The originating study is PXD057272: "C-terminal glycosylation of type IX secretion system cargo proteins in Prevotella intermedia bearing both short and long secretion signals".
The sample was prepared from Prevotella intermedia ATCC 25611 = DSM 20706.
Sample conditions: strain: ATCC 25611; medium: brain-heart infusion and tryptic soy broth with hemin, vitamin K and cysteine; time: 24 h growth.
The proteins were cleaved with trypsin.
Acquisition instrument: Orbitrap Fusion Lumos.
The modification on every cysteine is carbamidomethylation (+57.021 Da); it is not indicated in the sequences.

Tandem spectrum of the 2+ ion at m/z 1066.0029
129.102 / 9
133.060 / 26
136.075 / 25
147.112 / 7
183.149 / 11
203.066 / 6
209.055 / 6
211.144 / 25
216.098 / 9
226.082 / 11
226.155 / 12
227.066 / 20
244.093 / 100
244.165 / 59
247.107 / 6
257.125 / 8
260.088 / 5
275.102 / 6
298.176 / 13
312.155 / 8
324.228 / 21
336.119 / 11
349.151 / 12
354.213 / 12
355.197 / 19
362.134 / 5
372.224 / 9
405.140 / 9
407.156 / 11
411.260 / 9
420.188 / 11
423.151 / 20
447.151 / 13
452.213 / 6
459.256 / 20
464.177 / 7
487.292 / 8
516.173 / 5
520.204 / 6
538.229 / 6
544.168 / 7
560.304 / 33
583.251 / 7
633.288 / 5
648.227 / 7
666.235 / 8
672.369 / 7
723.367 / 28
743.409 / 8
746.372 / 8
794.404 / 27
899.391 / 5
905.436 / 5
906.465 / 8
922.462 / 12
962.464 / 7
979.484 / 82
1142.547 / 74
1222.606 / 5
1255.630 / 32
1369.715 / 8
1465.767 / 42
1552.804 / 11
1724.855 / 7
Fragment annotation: [(147.112, "y1 +K"), (244.165, "y2 +P"), (372.224, "y3 +Q"), (459.256, "y4 +S"), (560.304, "y5 +T"), (723.367, "y6 +Y"), (794.404, "y7 +A"), (922.462, "y8 +Q"), (979.484, "y9 +G"), (1142.547, "y10 +Y"), (1255.630, "y11 +L"), (1465.767, "y13 +PL"), (1552.804, "y14 +S"), (1724.855, "y16 +GD"), (244.093, "b2 +DQ"), (407.156, "b3 +Y"), (464.177, "b4 +G"), (666.235, "b6 +DS"), (129.102, "y1-H2O"), (226.155, "y2-H2O"), (354.213, "y3-H2O"), (355.197, "y3-NH3"), (905.436, "y8-NH3"), (962.464, "y9-NH3"), (226.082, "b2-H2O"), (227.066, "b2-NH3"), (447.151, "b4-NH3"), (648.227, "b6-H2O"), (216.098, "a2"), (183.149, "internal-PL-CO"), (203.066, "internal-DS"), (211.144, "internal-PL"), (257.125, "internal-GQA"), (260.088, "internal-GDS"), (298.176, "internal-SPL"), (324.228, "internal-PLL"), (336.119, "internal-YGD"), (349.151, "internal-QYG"), (411.260, "internal-SPLL"), (420.188, "internal-YGQA"), (423.151, "internal-YGDS"), (487.292, "internal-PLLY"), (672.369, "internal-PLLYGQ"), (136.075, "imm. Y")]
Candidate peptides:
1) DQYGDSPLLYGQAYTSQPK [very high]
Molecular formula: C95H139N23O33
Precursor mass error: +0.3 ppm
Intensity explained: 86%
Bond coverage: 16 of 18
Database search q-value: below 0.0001
Measured neutral mass: 2129.991 Da